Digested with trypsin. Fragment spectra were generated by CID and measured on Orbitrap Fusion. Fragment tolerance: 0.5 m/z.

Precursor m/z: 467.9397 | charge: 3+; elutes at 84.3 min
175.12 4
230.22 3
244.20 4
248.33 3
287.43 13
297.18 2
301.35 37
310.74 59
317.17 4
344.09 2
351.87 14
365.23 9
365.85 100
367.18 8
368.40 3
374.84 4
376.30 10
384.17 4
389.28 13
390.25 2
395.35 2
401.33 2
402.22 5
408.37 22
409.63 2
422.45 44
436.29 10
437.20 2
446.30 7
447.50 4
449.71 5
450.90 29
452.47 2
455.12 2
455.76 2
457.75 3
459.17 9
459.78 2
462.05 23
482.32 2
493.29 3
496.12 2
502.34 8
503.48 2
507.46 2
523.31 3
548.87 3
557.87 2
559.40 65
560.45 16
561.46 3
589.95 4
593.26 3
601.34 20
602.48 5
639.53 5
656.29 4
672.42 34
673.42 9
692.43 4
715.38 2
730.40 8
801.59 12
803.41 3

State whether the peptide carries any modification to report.
Yes. Modification list: a TMT 6/10/11-plex tag on the N-terminus.

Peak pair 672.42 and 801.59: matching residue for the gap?
The spacing comes out at 129.17. That corresponds to glutamate (E), residue mass 129.04.

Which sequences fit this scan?
1) (+229.16)-SFHEIGITLR, 0.99

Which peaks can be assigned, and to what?
- y1, 175.12
- b3(2+), 301.35
- b1, 317.17
- b4(2+), 365.85
- y3, 389.28
- y3+i, 390.25
- y7(2+), 401.33
- b5(2+), 422.45
- a2, 436.29
- b2-H2O, 446.30
- b6(2+), 450.90
- precursor-H2O(3+), 462.05
- y4, 502.34
- y4+i, 503.48
- b8(2+), 557.87
- y5, 559.40
- y5+i, 560.45
- b3, 601.34
- b3+i, 602.48
- y6, 672.42
- y6+i, 673.42
- b4, 730.40
- y7, 801.59

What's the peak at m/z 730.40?
The signal at m/z 730.40 corresponds to b4, namely the first 4 residues (SFHE), charge 1+.

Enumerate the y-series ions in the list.
y1, y3, y4, y5, y6 and y7.